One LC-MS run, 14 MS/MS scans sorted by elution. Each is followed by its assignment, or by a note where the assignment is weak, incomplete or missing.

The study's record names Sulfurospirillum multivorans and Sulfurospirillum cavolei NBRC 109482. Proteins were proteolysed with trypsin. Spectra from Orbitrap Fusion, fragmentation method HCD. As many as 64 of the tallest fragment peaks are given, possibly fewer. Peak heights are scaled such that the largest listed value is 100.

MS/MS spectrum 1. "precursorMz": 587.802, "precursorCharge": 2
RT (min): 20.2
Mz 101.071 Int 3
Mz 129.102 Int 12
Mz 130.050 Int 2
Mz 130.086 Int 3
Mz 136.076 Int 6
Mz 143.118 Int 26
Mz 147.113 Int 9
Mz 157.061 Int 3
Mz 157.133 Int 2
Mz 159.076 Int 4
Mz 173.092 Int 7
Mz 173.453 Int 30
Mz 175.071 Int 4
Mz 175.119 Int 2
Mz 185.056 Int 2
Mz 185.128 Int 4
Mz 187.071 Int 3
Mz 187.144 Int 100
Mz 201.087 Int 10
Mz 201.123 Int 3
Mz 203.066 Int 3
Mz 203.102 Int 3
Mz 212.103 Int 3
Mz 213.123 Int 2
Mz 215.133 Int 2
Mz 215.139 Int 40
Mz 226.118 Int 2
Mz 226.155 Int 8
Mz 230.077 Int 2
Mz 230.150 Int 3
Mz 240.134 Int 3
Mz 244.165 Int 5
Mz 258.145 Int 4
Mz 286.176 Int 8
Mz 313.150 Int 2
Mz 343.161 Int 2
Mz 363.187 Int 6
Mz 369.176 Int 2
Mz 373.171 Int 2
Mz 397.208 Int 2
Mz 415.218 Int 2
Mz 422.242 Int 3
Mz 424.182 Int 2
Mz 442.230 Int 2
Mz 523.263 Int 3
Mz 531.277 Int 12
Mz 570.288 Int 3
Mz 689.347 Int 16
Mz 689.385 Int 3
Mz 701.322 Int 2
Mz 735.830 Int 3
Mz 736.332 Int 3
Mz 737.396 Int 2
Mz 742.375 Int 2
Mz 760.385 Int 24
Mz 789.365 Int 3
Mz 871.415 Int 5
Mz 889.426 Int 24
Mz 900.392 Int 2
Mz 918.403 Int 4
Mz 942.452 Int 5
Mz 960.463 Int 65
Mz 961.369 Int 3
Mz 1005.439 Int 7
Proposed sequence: no peptide assigned

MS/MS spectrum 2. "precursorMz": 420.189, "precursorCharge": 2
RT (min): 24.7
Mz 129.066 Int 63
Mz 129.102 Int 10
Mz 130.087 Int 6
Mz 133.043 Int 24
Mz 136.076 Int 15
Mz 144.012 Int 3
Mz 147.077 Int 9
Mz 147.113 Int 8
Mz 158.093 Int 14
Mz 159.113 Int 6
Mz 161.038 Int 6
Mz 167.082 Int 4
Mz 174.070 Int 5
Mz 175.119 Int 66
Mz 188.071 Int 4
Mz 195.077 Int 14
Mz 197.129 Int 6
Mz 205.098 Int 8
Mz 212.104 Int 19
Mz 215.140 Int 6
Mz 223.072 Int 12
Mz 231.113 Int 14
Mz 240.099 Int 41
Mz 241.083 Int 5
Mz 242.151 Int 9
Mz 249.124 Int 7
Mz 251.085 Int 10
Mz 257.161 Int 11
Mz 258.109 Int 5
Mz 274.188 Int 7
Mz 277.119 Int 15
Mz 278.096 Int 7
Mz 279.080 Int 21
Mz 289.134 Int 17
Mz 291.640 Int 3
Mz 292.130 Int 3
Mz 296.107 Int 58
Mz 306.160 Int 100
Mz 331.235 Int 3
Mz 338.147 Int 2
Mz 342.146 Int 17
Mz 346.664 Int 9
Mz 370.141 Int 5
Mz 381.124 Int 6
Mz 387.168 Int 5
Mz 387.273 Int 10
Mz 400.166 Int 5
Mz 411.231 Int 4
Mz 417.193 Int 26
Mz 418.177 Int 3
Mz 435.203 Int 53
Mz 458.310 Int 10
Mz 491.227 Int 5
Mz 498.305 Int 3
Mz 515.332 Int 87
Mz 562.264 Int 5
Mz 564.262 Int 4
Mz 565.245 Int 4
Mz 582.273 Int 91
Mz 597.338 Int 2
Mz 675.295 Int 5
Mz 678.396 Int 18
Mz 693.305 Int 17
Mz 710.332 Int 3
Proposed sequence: unassigned
Some peaks fit a peptide that may have been co-isolated: C[+57.0215]YGAIVR, 2+, precursor 419.72. Ions: 175.119 = y1 | 274.188 = y2 | 381.124 = b3 | 387.273 = y3 | 458.310 = y4 | 515.332 = y5 | 565.245 = b5 | 678.396 = y6

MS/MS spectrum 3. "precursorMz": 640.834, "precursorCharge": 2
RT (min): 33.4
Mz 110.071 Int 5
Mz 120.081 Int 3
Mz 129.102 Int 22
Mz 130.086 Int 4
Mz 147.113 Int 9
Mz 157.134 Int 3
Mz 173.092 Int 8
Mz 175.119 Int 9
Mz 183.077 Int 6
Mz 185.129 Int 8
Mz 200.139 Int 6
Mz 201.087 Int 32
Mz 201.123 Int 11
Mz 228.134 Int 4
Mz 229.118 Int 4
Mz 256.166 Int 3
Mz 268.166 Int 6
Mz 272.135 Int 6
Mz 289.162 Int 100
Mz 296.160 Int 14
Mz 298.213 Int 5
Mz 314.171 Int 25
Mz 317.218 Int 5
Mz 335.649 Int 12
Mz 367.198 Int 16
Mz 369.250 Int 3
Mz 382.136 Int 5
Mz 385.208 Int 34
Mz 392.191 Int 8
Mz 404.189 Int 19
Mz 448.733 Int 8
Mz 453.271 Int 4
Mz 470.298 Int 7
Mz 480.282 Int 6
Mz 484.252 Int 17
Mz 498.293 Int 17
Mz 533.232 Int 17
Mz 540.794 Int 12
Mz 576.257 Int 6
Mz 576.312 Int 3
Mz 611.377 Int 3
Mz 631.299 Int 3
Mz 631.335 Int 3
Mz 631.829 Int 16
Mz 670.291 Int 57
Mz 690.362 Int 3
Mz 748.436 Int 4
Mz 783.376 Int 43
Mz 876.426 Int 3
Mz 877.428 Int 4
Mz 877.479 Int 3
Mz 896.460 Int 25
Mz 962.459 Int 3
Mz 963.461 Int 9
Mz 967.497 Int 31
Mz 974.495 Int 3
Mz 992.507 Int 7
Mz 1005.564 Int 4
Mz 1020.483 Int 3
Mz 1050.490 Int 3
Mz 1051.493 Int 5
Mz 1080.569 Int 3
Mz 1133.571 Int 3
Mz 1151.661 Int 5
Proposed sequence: none found

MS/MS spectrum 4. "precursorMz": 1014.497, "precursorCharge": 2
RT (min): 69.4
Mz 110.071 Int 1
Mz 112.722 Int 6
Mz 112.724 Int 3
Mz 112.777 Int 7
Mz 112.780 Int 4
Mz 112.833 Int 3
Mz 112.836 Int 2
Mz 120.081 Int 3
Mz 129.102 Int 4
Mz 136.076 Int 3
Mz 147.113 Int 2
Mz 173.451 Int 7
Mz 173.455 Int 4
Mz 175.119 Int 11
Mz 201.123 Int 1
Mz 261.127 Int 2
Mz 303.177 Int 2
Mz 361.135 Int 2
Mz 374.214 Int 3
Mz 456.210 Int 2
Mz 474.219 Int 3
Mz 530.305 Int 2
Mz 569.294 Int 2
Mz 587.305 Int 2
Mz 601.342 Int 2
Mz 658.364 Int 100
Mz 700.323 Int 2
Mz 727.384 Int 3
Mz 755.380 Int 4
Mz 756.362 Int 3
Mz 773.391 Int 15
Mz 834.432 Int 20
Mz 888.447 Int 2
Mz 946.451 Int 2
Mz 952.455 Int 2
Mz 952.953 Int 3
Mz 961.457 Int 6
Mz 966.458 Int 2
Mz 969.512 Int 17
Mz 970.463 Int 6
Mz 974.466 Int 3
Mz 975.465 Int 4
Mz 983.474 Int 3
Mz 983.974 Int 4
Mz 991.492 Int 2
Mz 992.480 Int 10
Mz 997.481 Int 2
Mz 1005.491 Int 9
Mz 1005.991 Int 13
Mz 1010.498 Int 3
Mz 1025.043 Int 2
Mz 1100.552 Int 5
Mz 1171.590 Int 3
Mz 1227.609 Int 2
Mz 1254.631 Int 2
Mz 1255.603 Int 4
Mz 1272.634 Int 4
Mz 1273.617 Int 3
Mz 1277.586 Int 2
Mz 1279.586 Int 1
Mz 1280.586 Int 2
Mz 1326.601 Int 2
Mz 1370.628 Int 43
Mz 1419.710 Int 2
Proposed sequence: not identified

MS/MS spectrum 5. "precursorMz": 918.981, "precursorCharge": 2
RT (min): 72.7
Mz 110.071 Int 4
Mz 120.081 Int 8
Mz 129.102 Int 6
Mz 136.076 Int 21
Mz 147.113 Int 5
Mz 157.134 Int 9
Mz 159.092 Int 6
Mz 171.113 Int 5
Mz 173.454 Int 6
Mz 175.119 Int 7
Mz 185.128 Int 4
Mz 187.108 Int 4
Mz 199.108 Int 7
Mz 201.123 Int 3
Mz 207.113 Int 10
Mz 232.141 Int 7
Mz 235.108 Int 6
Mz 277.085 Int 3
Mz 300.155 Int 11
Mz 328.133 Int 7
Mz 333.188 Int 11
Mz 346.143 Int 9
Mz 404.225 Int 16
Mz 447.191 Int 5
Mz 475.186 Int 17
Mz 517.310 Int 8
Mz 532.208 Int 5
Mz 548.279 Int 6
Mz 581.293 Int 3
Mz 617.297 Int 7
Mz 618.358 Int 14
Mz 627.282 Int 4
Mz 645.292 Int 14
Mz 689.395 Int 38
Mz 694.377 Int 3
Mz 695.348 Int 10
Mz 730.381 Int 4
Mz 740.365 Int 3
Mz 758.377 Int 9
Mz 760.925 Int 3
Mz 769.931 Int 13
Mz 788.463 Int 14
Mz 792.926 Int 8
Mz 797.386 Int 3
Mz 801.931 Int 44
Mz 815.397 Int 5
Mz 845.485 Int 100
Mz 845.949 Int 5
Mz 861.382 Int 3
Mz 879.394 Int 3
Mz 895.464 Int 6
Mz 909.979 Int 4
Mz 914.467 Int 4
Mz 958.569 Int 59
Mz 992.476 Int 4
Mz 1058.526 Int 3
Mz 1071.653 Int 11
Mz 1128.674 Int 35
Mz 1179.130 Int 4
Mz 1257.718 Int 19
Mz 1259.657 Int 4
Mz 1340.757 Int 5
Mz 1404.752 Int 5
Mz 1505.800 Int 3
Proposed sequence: unidentified

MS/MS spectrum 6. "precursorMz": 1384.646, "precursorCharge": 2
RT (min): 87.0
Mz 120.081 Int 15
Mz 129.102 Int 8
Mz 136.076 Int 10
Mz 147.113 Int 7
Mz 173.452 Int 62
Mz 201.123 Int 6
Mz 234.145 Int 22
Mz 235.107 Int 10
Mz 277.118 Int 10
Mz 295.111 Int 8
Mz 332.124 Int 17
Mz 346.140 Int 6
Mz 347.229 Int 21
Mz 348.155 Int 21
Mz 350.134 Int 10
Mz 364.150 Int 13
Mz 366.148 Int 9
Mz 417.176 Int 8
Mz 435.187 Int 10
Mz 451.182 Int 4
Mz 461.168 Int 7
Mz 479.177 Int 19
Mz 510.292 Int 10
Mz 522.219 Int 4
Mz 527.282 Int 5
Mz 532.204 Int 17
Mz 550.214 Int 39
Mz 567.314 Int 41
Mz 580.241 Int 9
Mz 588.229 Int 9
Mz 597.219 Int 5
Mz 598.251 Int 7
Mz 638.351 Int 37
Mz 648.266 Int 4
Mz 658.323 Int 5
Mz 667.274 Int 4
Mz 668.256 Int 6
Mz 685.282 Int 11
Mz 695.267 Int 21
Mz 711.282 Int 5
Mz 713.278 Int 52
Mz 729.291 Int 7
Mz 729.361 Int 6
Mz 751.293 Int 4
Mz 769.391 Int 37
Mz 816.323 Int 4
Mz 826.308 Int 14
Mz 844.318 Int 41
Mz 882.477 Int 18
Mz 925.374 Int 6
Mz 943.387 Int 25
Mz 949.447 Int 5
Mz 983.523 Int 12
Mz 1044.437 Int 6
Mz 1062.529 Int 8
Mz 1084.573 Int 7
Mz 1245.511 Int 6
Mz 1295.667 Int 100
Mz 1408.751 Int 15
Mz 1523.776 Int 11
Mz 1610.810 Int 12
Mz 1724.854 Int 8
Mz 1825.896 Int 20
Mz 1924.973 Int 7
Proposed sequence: not identified

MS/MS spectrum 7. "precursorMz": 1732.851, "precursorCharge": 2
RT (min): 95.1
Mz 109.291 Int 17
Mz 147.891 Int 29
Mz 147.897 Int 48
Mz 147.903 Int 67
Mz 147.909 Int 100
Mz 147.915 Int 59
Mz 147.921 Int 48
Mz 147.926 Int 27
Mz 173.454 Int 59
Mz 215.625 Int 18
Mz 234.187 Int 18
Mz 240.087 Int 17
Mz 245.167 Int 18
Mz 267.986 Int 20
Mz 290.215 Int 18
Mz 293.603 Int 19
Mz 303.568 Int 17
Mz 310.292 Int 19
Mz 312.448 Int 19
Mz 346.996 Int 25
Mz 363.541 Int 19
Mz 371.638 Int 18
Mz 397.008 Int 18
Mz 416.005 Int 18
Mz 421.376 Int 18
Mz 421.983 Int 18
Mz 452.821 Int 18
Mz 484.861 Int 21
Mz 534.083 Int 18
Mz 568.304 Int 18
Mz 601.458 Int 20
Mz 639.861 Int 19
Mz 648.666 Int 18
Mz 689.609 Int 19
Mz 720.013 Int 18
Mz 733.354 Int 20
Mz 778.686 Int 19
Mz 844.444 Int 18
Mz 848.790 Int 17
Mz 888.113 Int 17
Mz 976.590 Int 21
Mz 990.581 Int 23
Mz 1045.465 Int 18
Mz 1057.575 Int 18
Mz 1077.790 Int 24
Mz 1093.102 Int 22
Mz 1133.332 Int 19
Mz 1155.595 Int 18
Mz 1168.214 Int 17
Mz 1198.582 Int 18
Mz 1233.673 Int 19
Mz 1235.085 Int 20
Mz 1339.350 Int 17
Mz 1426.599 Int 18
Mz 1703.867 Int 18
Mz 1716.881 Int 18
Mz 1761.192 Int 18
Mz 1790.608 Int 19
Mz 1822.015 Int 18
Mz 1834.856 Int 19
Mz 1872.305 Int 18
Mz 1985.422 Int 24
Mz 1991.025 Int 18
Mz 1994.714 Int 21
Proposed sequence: unidentified

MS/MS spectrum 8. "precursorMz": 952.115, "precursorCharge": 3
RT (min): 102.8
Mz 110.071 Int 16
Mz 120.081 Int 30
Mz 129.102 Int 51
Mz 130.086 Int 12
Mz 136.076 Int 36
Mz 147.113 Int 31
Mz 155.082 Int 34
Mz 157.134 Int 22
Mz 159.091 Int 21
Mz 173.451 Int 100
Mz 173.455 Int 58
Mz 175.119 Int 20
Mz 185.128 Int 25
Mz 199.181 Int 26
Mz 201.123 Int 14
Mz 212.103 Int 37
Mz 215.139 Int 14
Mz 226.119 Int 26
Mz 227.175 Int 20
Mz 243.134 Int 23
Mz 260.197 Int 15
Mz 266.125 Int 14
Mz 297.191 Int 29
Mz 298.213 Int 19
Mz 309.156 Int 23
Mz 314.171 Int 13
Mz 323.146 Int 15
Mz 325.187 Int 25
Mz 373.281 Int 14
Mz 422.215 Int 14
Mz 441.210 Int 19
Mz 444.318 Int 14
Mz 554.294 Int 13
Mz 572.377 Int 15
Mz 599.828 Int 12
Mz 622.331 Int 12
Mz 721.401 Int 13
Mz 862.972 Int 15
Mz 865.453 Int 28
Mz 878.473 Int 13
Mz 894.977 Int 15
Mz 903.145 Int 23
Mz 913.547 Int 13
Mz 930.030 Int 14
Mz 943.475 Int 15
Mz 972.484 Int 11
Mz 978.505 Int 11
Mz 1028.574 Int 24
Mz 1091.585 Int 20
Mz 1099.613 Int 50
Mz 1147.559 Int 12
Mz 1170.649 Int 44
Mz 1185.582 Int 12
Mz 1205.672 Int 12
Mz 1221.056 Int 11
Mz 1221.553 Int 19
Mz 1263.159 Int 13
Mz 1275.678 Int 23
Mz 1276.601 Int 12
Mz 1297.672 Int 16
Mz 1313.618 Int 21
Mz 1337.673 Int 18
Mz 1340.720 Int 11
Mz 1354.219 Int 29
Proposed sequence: unassigned

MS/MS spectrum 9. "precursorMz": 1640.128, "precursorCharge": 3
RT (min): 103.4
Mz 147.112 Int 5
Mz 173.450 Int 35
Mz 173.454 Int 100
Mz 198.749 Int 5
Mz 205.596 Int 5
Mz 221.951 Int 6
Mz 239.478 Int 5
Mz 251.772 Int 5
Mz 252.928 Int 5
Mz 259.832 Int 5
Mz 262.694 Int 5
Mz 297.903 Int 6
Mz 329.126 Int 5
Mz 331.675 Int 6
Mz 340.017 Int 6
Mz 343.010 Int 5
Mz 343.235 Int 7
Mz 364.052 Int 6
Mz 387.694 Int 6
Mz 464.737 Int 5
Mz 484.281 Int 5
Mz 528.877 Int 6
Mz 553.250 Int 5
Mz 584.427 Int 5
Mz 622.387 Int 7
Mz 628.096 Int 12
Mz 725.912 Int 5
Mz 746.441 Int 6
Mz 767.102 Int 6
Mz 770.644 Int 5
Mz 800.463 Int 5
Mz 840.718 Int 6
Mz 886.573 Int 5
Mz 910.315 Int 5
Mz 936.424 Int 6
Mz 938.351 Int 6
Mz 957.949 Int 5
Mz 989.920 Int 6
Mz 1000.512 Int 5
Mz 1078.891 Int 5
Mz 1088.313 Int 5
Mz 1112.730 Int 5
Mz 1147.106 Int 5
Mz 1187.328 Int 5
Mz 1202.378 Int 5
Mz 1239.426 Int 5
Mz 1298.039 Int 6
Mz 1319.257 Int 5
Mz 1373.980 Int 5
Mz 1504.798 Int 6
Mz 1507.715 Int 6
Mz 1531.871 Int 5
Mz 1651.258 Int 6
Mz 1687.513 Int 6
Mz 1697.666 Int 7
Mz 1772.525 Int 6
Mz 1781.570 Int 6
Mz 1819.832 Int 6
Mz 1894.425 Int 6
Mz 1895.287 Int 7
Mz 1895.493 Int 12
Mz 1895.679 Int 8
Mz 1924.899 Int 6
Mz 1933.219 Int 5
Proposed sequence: unidentified

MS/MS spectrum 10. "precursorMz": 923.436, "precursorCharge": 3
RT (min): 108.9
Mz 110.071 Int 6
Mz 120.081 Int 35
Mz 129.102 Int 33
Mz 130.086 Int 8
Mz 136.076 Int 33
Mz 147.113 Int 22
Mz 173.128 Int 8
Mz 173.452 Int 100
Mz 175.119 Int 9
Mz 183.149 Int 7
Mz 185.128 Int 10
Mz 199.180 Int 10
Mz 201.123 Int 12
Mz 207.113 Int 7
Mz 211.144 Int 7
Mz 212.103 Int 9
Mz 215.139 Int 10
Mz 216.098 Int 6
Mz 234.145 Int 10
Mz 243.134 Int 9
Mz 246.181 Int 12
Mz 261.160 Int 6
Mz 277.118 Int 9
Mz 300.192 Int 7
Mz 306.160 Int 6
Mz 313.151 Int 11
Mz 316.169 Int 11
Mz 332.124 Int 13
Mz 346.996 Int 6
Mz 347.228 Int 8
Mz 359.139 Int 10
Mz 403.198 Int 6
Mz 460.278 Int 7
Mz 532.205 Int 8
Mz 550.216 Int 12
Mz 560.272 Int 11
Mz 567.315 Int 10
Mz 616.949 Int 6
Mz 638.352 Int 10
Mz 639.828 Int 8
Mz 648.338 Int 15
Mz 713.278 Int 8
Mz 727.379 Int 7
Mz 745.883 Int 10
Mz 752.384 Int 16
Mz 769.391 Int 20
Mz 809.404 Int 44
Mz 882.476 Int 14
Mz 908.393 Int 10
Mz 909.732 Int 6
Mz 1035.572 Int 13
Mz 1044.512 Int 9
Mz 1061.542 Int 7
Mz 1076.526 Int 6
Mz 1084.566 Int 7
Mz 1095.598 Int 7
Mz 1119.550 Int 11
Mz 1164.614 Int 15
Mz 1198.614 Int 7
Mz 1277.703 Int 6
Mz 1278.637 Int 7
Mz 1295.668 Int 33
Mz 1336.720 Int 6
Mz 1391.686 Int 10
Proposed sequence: no peptide assigned
Some peaks fit a peptide that may have been co-isolated: IAMVGSSVSPSIFDVLEIIGYEDVVK, 3+, precursor 923.16. Ions: 147.113 = y1 | 185.128 = b2 | 246.181 = y2 | 316.169 = b3 | 460.278 = y4 | 752.384 = y6 | 809.404 = y7 | 1035.572 = y9 | 1164.614 = y10 | 1277.703 = y11 | 1391.686 = b14

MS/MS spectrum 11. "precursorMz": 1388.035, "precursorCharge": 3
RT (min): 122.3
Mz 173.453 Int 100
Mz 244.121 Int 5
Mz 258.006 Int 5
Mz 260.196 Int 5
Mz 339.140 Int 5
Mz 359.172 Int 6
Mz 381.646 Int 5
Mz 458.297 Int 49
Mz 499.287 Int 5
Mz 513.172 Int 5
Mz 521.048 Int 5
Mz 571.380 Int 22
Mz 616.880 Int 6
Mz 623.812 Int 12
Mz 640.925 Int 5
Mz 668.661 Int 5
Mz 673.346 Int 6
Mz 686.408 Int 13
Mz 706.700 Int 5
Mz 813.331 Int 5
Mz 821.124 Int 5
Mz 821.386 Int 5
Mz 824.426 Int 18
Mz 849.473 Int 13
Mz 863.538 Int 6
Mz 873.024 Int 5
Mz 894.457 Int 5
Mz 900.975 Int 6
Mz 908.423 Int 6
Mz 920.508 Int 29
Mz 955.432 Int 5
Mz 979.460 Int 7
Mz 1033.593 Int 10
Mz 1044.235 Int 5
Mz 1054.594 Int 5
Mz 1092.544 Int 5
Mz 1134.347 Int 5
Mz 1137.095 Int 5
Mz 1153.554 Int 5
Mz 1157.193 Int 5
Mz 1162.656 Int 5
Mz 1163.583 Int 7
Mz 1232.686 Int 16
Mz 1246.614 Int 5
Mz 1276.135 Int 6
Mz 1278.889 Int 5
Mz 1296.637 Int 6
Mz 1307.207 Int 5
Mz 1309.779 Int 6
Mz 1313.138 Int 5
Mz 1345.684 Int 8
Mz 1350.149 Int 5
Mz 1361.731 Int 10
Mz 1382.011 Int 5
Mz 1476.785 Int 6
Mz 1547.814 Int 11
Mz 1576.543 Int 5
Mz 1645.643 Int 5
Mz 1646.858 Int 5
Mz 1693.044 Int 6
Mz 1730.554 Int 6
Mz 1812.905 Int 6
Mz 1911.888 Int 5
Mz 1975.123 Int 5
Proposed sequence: unknown

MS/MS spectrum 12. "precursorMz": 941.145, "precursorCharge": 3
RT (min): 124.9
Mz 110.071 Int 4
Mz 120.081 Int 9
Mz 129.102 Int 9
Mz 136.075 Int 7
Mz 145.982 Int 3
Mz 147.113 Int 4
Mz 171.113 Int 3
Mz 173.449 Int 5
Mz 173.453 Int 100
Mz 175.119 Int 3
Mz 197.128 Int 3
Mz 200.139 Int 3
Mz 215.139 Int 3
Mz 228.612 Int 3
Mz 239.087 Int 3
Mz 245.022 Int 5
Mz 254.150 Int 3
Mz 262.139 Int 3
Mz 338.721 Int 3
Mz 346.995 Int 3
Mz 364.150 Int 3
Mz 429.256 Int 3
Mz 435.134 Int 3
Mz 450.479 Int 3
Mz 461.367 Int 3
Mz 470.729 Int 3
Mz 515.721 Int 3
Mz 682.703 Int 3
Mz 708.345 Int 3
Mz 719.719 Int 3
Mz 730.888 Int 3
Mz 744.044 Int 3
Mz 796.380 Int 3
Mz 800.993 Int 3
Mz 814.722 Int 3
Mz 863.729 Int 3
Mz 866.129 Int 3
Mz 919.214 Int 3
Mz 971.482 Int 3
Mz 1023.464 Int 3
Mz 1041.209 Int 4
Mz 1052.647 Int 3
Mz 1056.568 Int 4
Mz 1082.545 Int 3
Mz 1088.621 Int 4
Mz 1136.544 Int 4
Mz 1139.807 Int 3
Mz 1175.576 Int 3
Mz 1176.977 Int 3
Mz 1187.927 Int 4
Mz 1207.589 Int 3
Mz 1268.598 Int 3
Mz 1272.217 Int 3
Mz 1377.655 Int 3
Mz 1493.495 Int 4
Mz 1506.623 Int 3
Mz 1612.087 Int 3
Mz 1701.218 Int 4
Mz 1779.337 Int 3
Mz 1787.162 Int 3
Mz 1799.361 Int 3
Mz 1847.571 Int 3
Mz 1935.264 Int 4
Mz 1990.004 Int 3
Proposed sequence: unassigned

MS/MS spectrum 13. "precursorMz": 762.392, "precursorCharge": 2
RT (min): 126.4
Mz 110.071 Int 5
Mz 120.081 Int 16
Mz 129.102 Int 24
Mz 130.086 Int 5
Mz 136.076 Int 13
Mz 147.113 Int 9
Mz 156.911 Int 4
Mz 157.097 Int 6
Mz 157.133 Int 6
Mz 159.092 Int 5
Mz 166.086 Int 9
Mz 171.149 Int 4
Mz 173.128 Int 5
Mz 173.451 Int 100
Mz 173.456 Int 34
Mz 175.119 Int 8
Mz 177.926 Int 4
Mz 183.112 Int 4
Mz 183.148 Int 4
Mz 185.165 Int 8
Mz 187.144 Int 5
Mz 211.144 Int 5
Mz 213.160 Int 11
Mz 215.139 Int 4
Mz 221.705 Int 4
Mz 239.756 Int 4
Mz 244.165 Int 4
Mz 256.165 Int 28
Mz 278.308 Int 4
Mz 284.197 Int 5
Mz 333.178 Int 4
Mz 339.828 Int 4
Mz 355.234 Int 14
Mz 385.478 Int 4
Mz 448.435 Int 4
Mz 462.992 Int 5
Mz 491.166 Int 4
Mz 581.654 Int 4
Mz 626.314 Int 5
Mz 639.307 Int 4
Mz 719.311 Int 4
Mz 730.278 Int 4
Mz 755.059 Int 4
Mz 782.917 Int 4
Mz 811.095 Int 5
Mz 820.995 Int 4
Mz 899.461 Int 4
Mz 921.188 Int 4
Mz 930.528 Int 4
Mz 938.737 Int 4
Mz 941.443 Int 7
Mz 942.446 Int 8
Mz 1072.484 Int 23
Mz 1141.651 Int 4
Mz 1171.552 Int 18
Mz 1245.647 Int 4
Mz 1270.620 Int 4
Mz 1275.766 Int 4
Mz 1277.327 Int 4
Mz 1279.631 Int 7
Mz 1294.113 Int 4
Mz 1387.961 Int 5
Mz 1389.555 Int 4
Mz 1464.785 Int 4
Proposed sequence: not identified

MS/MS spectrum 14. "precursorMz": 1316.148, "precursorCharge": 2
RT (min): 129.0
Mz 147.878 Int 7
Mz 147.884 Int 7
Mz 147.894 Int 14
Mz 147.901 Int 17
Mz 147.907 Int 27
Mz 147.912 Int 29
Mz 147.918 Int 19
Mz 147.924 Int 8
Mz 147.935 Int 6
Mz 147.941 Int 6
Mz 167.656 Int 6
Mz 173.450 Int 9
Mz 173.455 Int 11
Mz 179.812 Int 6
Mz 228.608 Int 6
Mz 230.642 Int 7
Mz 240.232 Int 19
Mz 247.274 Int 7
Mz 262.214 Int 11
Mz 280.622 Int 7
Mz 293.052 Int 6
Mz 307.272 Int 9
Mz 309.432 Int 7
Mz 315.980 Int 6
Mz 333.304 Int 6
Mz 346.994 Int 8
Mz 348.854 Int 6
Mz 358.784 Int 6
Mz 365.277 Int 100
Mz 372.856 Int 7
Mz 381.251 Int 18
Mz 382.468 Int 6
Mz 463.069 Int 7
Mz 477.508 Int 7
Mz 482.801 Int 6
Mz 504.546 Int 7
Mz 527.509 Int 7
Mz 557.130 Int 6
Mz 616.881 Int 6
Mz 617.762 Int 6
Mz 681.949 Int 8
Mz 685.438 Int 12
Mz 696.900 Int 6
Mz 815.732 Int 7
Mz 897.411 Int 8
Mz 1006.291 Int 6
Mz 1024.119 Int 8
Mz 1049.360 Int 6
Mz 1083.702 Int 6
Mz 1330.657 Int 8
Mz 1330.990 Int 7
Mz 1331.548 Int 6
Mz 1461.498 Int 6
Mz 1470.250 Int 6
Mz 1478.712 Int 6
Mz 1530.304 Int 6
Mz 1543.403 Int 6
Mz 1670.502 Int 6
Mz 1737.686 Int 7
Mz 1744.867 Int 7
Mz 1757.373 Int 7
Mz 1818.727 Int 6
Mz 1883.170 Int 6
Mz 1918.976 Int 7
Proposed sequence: unidentified